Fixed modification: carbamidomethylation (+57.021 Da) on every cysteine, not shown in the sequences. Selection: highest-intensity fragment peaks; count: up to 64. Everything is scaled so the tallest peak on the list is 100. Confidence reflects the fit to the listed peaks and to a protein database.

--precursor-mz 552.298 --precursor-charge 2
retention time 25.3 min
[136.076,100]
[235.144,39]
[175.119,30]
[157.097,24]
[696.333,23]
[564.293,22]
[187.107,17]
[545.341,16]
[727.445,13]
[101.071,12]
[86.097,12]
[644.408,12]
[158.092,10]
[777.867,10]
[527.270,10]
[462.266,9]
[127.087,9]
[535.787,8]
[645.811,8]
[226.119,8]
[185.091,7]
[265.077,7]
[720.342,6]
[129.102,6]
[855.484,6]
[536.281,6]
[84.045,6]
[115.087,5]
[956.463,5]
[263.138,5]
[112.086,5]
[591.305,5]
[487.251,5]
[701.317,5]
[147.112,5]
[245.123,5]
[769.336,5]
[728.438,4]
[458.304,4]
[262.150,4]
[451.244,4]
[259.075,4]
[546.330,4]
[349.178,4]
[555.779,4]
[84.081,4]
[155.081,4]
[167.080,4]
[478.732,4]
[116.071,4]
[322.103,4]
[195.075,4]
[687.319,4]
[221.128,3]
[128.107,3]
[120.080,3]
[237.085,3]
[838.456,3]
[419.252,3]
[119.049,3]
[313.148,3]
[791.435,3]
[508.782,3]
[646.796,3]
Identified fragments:
m/z 175.12: y1
m/z 458.30: y4
m/z 545.34: y5
m/z 644.41: y6
m/z 791.44: y7
m/z 508.78: y9^2+
m/z 185.09: b2
m/z 313.15: b3
m/z 158.09: y1-NH3
m/z 727.45: y7-CH4SO
m/z 451.24: y8-H2O^2+
m/z 167.08: b2-H2O
m/z 157.10: a2
m/z 84.05: Imm-Q-NH3
m/z 86.10: Imm-L/I
m/z 101.07: Imm-Q
m/z 112.09: Imm-R-NH3
Top hit: SPQM(ox)VSAIVR (0.99)
Modified residues: oxidation on M4 | Elemental formula: C46H82N14O15S | Calculated monoisotopic mass: 1102.5805 Da | Share of listed intensity explained: 29% | Bonds covered: 7 of 9 | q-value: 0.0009 | Species: Mus musculus | Observed mass: 1102.581 Da

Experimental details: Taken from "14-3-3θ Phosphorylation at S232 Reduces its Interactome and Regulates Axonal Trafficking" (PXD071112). Source species: Mus musculus. Sample conditions: material: cerebral cortex; genotype: 14-3-3θ S232D knock-in; sex: male; time: 3 months of age; extract: anti-14-3-3θ immunoprecipitation. The proteins were cleaved with trypsin. Instrument: LTQ Orbitrap Velos (fragmentation by HCD).